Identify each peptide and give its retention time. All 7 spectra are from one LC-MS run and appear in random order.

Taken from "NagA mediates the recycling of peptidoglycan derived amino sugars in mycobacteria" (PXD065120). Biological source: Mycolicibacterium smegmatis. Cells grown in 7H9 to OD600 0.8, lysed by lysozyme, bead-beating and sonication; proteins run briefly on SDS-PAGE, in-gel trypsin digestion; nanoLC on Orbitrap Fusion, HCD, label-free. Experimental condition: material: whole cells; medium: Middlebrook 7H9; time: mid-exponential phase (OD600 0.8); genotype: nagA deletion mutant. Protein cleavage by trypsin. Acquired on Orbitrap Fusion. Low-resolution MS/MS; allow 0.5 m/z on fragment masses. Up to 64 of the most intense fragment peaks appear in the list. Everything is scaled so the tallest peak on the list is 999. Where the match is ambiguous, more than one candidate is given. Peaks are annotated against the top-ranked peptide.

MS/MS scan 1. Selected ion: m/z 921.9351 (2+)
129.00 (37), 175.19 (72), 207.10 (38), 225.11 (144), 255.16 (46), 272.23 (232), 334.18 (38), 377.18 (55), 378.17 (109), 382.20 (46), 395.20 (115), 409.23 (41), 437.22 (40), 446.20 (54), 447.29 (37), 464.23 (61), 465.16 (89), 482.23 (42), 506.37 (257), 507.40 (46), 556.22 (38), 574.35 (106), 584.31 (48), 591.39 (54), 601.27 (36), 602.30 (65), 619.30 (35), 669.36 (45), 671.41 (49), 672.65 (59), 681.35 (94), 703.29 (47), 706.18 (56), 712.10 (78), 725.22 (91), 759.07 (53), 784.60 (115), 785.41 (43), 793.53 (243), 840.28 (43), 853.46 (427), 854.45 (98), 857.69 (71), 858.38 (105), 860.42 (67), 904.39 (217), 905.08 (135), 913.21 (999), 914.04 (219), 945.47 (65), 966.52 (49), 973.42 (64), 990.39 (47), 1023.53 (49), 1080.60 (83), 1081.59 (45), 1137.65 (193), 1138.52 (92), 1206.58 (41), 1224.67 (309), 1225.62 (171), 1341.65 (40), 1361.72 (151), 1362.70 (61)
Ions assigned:
- 175.19: y1
- 255.16: y2-NH3
- 272.23: y2
- 377.18: b3-H2O
- 378.17: b3-NH3
- 395.20: b3
- 409.23: y3
- 464.23: b4-H2O
- 465.16: b4-NH3
- 482.23: b4
- 506.37: y4
- 507.40: y4 13C
- 591.39: a5
- 601.27: b5-H2O
- 602.30: b5-NH3
- 619.30: b5
- 669.36: y5
- 681.35: y13(2+)
- 725.22: y14(2+)
- 784.60: y15-H2O(2+)
- 793.53: y15(2+)
- 853.46: y7
- 854.45: y7 13C
- 858.38: y16(2+)
- 860.42: b9-NH3
- 913.21: precursor-H2O(2+)
- 966.52: y8
- 973.42: b10-NH3
- 990.39: b10
- 1023.53: y9
- 1080.60: y10
- 1081.59: y10 13C
- 1137.65: y11
- 1138.52: y11 13C
- 1206.58: y12-H2O
- 1224.67: y12
- 1225.62: y12 13C
- 1361.72: y13
- 1362.70: y13 13C
Proposed peptide: QEHSHSGGGLPSYPHPR - confident
Elution time: 22.8 minutes

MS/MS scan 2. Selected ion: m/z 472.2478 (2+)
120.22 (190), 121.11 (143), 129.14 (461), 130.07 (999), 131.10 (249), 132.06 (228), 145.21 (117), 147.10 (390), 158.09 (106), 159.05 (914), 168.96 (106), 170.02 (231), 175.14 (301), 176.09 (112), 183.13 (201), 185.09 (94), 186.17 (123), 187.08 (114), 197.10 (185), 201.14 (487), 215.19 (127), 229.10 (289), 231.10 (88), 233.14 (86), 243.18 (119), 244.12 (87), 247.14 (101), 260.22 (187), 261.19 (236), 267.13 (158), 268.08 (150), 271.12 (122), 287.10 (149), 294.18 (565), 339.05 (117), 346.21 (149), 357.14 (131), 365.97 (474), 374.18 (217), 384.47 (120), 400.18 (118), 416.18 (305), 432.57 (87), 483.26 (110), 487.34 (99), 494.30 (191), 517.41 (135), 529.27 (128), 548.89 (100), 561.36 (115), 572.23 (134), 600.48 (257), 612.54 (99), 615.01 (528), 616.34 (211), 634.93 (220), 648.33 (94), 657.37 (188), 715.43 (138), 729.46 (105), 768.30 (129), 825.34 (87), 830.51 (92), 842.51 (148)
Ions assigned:
- 120.22: imm(F)
- 129.14: y1-H2O
- 130.07: y1-NH3
- 147.10: y1
- 159.05: b2
- 287.10: b3
- 294.18: y2
- 494.30: y4
- 657.37: y5
- 842.51: y7
Proposed peptide: TGQYSIFK - confident
Elution time: 41.2 minutes

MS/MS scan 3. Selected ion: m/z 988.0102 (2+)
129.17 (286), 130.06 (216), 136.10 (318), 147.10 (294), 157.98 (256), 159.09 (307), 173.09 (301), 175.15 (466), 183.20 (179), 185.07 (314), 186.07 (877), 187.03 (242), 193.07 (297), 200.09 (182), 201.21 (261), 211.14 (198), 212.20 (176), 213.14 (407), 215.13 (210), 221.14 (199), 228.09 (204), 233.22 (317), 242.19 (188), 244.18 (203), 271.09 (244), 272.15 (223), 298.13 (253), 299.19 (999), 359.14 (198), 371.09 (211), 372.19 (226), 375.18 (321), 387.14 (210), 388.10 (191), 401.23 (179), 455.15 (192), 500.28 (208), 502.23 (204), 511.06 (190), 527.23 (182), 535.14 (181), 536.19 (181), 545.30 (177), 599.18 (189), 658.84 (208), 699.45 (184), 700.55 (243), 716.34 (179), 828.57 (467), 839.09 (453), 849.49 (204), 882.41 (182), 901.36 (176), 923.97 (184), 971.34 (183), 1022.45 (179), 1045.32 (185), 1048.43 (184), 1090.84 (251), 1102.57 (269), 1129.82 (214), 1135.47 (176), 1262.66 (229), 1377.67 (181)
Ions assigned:
- 175.15: y1
- 186.07: b2
- 299.19: b3
- 401.23: y3
- 527.23: b5
- 700.55: y6
- 828.57: y7
- 839.09: y15(2+)
- 1262.66: y11
- 1377.67: y12
Proposed peptide: NALVEADGDFDKAVELLR - confident
Elution time: 92.4 minutes

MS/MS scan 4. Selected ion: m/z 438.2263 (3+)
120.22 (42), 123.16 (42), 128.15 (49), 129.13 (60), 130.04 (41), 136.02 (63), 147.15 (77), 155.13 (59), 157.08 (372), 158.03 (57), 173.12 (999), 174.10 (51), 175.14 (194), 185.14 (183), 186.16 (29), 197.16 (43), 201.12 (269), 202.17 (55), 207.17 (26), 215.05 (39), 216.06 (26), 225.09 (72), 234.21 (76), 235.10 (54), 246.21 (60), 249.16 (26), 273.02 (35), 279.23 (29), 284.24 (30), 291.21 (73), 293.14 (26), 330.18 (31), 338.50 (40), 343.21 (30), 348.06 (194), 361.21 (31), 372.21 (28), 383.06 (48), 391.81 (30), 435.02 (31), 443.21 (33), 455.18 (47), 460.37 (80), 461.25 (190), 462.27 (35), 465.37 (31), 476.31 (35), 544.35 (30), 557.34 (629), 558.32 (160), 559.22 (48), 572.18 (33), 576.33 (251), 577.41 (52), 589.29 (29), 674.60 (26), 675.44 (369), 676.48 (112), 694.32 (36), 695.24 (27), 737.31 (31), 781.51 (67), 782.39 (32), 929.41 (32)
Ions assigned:
- 157.08: a2 or y1-H2O
- 175.14: y1
- 185.14: b2
- 348.06: y6(2+)
- 443.21: y4-NH3
- 460.37: y4
- 557.34: y5
- 558.32: y5 13C
- 694.32: y6
- 781.51: y7
- 782.39: y7 13C
Proposed peptide: ALAEFSHPGLDR - confident
Elution time: 38.5 minutes

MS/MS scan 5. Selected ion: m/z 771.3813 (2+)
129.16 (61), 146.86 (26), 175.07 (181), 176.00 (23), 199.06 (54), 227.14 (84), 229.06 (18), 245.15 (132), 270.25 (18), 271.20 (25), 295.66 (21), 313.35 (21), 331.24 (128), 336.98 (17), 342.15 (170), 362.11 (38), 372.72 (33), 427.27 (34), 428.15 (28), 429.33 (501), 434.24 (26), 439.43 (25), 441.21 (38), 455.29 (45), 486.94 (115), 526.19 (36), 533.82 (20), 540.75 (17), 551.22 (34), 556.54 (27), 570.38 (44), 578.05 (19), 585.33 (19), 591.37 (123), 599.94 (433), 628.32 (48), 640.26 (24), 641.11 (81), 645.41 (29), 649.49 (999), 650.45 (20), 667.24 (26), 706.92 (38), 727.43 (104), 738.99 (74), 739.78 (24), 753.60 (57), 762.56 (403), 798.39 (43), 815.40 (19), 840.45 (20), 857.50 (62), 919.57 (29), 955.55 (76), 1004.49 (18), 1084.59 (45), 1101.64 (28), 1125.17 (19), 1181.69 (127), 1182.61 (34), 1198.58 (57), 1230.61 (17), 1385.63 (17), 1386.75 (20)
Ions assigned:
- 175.07: y1
- 227.14: b2-H2O
- 245.15: b2
- 313.35: y2-H2O
- 331.24: y2
- 372.72: y6(2+)
- 429.33: y7(2+)
- 441.21: b4
- 486.94: y8(2+)
- 551.22: y9(2+)
- 570.38: b5
- 599.94: y10(2+)
- 628.32: y5-NH3
- 645.41: y5
- 649.49: y11(2+)
- 667.24: b6-H2O
- 706.92: y12(2+)
- 727.43: y6-NH3
- 762.56: precursor-H2O(2+)
- 798.39: b7
- 840.45: y7-NH3
- 857.50: y7
- 955.55: y8-NH3
- 1084.59: y9-NH3
- 1101.64: y9
- 1181.69: y10-NH3
- 1182.61: y10-NH3 13C
- 1198.58: y10
Proposed peptide: EDVPEDIVANERR - confident
Elution time: 37.6 minutes

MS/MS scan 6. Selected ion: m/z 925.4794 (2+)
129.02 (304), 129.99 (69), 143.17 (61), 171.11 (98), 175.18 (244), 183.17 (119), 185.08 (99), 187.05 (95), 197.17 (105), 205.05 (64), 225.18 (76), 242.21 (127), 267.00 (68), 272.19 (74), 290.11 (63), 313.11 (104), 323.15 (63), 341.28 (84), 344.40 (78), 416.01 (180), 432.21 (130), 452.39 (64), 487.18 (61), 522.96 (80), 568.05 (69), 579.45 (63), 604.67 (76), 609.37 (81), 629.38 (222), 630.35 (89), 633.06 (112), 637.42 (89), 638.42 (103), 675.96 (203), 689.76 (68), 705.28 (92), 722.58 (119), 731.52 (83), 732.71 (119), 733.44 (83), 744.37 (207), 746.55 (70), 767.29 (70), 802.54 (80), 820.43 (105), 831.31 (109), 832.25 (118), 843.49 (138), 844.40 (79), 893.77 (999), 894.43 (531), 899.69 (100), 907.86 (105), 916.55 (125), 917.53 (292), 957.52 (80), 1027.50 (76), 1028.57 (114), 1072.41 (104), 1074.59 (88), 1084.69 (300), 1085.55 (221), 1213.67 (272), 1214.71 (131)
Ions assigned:
- 143.17: a2
- 171.11: b2
- 175.18: y1
- 609.37: a6
- 629.38: y6
- 630.35: y6 13C
- 637.42: b6
- 675.96: y13(2+)
- 744.37: y7
- 843.49: y8
- 844.40: y8 13C
- 894.43: b9
- 916.55: precursor-H2O(2+)
- 1027.50: y10
- 1084.69: y11
- 1085.55: y11 13C
- 1213.67: y12
- 1214.71: y12 13C
Proposed peptide: AVQSNHEGALVDAIQAAR - confident
Elution time: 46.9 minutes

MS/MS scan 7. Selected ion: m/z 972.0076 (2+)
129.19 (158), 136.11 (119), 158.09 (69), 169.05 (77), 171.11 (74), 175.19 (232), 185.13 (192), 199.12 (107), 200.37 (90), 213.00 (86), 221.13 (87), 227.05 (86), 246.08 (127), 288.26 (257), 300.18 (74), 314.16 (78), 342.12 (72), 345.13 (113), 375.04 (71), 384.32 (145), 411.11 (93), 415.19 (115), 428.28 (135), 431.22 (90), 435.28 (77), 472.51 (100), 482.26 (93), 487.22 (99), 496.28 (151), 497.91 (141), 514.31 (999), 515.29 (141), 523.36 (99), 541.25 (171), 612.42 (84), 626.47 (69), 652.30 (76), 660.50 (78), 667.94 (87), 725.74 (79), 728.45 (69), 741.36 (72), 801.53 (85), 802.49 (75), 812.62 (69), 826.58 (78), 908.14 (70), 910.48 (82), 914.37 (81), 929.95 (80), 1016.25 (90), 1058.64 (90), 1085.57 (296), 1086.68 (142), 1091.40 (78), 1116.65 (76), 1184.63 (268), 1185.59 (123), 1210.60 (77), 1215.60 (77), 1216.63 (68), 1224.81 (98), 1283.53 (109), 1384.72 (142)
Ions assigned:
- 129.19: b2
- 158.09: y1-NH3
- 175.19: y1
- 227.05: b3-NH3
- 288.26: y2
- 345.13: b4
- 428.28: b5-H2O
- 496.28: y4-H2O
- 514.31: y4
- 515.29: y4 13C
- 541.25: b6-H2O
- 660.50: b7
- 741.36: b8-H2O
- 801.53: y7
- 908.14: y17(2+)
- 914.37: y8
- 1085.57: y10
- 1086.68: y10 13C
- 1184.63: y11
- 1185.59: y11 13C
- 1215.60: a13
- 1384.72: y13
Proposed peptide: AGDTTITVVGNLTADPELR - confident
Elution time: 83.7 minutes